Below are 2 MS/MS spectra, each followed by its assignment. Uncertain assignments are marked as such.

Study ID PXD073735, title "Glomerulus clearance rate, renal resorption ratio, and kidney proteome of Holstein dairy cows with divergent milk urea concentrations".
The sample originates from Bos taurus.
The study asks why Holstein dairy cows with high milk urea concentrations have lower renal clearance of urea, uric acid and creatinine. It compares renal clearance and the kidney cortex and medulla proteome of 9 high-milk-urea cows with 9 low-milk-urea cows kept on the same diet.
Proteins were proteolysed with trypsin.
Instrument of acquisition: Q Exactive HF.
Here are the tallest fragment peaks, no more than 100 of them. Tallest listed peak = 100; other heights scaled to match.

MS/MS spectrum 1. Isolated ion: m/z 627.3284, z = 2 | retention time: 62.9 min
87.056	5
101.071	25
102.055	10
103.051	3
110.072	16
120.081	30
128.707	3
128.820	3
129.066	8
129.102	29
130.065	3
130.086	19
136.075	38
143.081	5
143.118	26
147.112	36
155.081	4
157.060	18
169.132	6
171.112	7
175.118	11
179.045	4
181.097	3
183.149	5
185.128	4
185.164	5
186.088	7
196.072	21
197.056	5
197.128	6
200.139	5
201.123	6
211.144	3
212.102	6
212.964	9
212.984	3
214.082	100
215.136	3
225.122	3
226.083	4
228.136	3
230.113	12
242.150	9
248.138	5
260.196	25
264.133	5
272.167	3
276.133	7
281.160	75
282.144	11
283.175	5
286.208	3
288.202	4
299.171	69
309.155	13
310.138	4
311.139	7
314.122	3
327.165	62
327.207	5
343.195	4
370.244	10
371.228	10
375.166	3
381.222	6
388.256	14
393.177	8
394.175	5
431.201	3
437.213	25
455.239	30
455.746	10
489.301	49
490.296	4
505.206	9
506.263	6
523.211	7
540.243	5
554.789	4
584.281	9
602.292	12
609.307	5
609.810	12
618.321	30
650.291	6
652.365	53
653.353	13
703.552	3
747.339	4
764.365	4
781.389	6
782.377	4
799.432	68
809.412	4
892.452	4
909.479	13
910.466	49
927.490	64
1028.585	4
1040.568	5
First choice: [Formyl]-QGIQFYTQLK (confidence 0.80)
Explained peaks: 147.112 [y1]; 260.196 [y2]; 388.256 [y3]; 489.301 [y4]; 652.365 [y5]; 799.432 [y6]; 927.490 [y7]; 1040.568 [y8]; 157.060 [b1]; 214.082 [b2]; 327.165 [b3]; 602.292 [b5]; 129.102 [y1-18]; 130.086 [y1-17]; 370.244 [y3-18]; 371.228 [y3-17]; 909.479 [y7-18]; 910.466 [y7-17]; 455.239 [y7-18^2+]; 196.072 [b2-18]; 197.056 [b2-17]; 309.155 [b3-18]; 310.138 [b3-17]; 437.213 [b4-18]; 584.281 [b5-18]; 747.339 [b6-18]; 129.066 [a1]; 186.088 [a2]; 299.171 [a3]; 618.321 [parent-18^2+]; 143.118 [internal-GI-28]; 171.112 [internal-GI]; 212.102 [internal-TQ-18]; 230.113 [internal-TQ]; 242.150 [internal-IQ]; 248.138 [internal-QF-28]; 276.133 [internal-QF]; 311.139 [internal-FY]; 343.195 [internal-TQL]; 375.166 [internal-YTQ-18]; 393.177 [internal-YTQ]; 506.263 [internal-YTQL]; 540.243 [internal-QFYT]; 101.071 [immonium Q]; 120.081 [immonium F]; 136.075 [immonium Y]

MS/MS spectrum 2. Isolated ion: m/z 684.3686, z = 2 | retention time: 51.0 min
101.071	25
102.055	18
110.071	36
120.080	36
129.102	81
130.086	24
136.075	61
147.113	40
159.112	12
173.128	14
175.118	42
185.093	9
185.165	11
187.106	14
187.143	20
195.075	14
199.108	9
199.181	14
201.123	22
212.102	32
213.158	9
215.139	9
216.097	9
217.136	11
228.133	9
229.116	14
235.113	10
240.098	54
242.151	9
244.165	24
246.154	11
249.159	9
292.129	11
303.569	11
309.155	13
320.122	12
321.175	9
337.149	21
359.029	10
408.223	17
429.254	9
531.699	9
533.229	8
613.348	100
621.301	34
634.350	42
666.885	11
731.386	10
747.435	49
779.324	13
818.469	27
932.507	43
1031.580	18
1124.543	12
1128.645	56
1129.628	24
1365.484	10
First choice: [Formyl]-NPPVNAISTTVAR (confidence 0.75)
Explained peaks: 175.118 [y1]; 246.154 [y2]; 634.350 [y6]; 747.435 [y7]; 818.469 [y8]; 932.507 [y9]; 1031.580 [y10]; 1128.645 [y11]; 613.348 [y12^2+]; 240.098 [b2]; 337.149 [b3]; 621.301 [b6]; 320.122 [b3-17]; 533.229 [b5-17]; 212.102 [a2]; 309.155 [a3]; 173.128 [internal-IS-28]; 201.123 [internal-IS]; 408.223 [internal-PPVN]